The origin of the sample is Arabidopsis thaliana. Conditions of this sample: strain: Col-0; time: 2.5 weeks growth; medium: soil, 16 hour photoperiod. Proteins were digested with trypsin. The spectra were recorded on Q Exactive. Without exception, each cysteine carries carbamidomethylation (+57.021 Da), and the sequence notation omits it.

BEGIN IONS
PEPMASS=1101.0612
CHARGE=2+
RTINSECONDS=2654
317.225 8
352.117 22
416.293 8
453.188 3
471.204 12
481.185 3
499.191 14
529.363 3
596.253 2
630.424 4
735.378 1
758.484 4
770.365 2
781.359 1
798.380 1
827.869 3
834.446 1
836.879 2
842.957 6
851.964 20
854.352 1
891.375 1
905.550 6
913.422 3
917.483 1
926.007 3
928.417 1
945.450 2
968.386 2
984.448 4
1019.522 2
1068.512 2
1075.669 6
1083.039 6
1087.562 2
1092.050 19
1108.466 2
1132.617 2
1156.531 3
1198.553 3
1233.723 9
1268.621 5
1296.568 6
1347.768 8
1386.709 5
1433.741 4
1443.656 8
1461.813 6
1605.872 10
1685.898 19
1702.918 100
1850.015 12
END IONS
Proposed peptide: (fo)-HADFPGSNNGTGLFQTIVGLK
Conf.: 0.85
Lower-ranked matches: something else, 0.15
Modified residues: formylation on the N-terminus
Chemical formula: C98H149N27O31
Calculated mass: 2200.0913 Da
Explained intensity: 79%
Bonds covered: 13 of 20
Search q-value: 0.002
Protein: Phosphoribulokinase, chloroplastic (At1g32060, P25697)
Residues: 354-374
Measured neutral mass: 2200.108 Da
Order taken from the database: H1-D3, G6-S7, G10-T11, G12-L13, G19-K21
Peak labels: 317.23 -> y3; 416.29 -> y4; 529.36 -> y5; 630.42 -> y6; 758.48 -> y7; 905.55 -> y8; 1075.67 -> y10; 1233.72 -> y12; 1347.77 -> y13; 1461.81 -> y14; 1605.87 -> y16; 1702.92 -> y17; 851.96 -> y17 2+; 1850.02 -> y18; 499.19 -> b4; 596.25 -> b5; 854.35 -> b8; 968.39 -> b9; 1296.57 -> b13; 1443.66 -> b14; 836.88 -> b16 2+; 1685.90 -> y17-NH3; 842.96 -> y17-H2O 2+; 481.19 -> b4-H2O; 1108.47 -> b11-H2O; 827.87 -> b16-H2O 2+; 471.20 -> a4; 1092.05 -> p-H2O 2+